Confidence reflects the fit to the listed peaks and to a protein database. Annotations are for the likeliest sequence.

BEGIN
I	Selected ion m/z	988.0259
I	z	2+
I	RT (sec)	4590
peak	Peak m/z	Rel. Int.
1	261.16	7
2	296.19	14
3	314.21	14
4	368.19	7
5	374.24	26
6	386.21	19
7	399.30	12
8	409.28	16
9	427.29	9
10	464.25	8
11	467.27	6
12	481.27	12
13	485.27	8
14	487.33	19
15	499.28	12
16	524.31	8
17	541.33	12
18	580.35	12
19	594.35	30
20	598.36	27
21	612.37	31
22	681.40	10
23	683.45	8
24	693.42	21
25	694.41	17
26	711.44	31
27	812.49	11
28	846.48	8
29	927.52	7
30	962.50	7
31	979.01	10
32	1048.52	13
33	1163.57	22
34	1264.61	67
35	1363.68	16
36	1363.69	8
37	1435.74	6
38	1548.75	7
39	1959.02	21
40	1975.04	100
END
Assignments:
- y2, 261.16
- b3-H2O, 296.19
- b3, 314.21
- y3, 374.24
- internal SINA, 386.21
- a4, 399.30
- b4-H2O, 409.28
- b4, 427.29
- y4, 487.33
- b5-NH3, 524.31
- b5, 541.33
- b6-H2O, 594.35
- b6, 612.37
- a7, 683.45
- b7-H2O, 693.42
- b7-NH3, 694.41
- b7, 711.44
- b8, 812.49
- y7, 846.48
- b9, 927.52
- precursor-H2O²⁺, 979.01
- y9, 1048.52
- y10, 1163.57
- y11, 1264.61
- y12, 1363.68
- y14, 1548.75
- precursor, 1975.04
Assignment: LISINAVTDSDDLMIINK (confidence 0.99)
Explained intensity: 79%
Bond coverage: 11 of 17
From protein: DNA gyrase subunit A (gyrA, A0A1J7BSC7)
Location: 762-779
Precursor neutral mass: 1974.037 Da
Order not fixed by the main ion series: L1-S3, S10-D11, D12-M14, N17-K18

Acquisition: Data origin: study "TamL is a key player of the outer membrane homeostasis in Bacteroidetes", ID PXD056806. The origin of the sample is Flavobacterium johnsoniae. The peptides result from digestion with trypsin. Recorded on timsTOF Pro.